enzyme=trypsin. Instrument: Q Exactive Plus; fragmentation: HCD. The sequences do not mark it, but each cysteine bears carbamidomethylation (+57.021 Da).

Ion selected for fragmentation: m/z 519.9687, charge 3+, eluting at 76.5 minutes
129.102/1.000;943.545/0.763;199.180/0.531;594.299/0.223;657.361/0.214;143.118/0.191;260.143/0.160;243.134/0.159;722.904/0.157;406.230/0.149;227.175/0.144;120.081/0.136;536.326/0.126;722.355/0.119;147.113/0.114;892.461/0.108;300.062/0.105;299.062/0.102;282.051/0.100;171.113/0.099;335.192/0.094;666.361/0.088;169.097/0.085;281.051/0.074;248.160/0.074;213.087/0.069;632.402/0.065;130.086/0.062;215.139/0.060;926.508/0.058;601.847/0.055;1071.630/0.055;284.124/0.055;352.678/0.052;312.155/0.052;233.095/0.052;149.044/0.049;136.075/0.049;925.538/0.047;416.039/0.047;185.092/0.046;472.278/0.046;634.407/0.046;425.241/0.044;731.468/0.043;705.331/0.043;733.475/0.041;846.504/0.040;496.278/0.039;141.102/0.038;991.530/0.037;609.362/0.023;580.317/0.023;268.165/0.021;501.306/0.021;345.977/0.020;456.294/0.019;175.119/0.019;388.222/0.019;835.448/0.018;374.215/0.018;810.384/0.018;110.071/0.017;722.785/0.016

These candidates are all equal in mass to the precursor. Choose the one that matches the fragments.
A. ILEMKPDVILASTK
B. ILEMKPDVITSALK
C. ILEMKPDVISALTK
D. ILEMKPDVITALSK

A, ILEMKPDVILASTK.

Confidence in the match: firm
Peak identities: y(1)-H2O = 129.102; y(1)-NH3 = 130.086; y(1) = 147.113; int(PD-CO) = 185.092; a(2) = 199.180; int(PD) = 213.087; int(LE-CO) = 215.139; b(2) = 227.175; int(LE) = 243.134; y(2) = 248.160; int(MK) = 260.143; int(PDV) = 312.155; y(3) = 335.192; y(4)-H2O = 388.222; y(4) = 406.230; int(PDVI) = 425.241; y(9)(2+) = 472.278; y(5)-H2O = 501.306; y(10)(2+) = 536.326; y(11)(2+) = 601.847; int(PDVILA) = 609.362; y(6) = 632.402; y(12)-H2O(2+) = 657.361; y(12)(2+) = 666.361; y(13)(2+) = 722.904; y(7) = 731.468; y(8) = 846.504; y(9)-H2O = 925.538; b(8) = 926.508; y(9) = 943.545; y(10) = 1071.630
Likely co-fragmented peptide: AVIDPAVGLQGYQAR/3 at m/z 519.95, with b(2) = 171.113; y(1) = 175.119; y(3) = 374.215; b(5) = 496.278; y(5) = 594.299; y(6) = 722.355; y(7) = 835.448; y(8) = 892.461; y(9) = 991.530